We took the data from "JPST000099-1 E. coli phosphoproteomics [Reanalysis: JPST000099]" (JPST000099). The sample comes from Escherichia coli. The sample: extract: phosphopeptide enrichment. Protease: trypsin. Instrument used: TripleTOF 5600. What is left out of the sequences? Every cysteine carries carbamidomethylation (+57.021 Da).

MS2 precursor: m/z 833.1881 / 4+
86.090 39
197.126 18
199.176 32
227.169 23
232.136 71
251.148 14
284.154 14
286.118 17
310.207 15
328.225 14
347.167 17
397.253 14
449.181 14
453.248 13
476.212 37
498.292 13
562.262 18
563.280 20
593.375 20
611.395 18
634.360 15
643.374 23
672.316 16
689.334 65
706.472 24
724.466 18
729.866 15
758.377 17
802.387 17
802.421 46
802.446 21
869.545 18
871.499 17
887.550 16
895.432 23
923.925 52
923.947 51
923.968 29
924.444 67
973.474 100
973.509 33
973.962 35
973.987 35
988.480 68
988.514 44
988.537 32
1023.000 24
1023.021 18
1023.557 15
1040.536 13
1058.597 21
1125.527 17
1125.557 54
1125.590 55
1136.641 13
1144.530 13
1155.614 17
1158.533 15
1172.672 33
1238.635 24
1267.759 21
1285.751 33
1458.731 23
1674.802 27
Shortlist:
* LLTSPVLYNGNLVVGDSEGYLHWINVEDGR (0.99)
Modifications: none
Monoisotopic mass: 3328.6728 Da
Precursor error: +15.1 ppm
Cleavages seen: 17 of 29
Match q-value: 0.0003
Protein match: Outer membrane protein assembly factor BamB (bamB, P77774)
Neutral mass: 3328.723 Da
Peak annotations:
232.136  y2+
286.118  internal NGN
310.207  b3-H2O+
328.225  b3+
347.167  y3+
397.253  b4-H2O+
449.181  internal YNGN
476.212  y4+
563.280  y9++
593.375  b6-H2O+
689.334  y6+
724.466  b7+
729.866  y12++
802.421  y7+
895.432  y15++
923.925  y16++
973.474  y17++
988.480  y8+
1023.000  y18++
1058.597  b10+
1125.557  y9+
1155.614  b11-NH3+
1238.635  y10+
1285.751  b12+
1458.731  y12+
1674.802  y14+